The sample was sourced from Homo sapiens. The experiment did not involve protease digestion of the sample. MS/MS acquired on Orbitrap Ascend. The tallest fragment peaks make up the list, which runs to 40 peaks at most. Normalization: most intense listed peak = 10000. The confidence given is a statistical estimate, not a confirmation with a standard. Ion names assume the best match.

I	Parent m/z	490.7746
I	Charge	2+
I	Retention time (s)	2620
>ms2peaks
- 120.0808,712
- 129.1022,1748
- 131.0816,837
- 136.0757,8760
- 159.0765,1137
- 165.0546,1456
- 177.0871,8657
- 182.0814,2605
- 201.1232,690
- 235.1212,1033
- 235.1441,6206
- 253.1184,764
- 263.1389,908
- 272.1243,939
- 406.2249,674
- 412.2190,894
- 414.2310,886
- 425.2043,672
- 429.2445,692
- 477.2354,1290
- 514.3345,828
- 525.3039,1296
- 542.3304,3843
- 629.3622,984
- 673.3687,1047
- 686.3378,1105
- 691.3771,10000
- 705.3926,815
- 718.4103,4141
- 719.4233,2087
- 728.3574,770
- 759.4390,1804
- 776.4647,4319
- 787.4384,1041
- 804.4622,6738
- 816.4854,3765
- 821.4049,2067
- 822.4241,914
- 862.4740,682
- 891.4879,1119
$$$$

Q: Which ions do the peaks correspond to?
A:
y2 177.09
y7 718.41
b2 263.14
b6 691.38
b7 804.46
b8 891.49
y2-H2O 159.08
b6-H2O 673.37
b7-NH3 787.44
a2 235.14
a7 776.46
internal-IS 201.12
internal-KVSN 429.24
immonium Y 136.08

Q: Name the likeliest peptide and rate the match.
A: YVKVSNISA
Match probability: 98%

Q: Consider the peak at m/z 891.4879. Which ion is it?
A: At m/z 891.4879: b8, corresponding to the first 8 residues (YVKVSNIS), charge 1+.

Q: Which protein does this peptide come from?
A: Cleavage and polyadenylation specificity factor subunit 3 (CPSF3, Q9UKF6), residues 110 to 118.

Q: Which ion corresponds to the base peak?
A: The peak at m/z 691.3771 is b6: the first 6 residues (YVKVSN), charge 1+.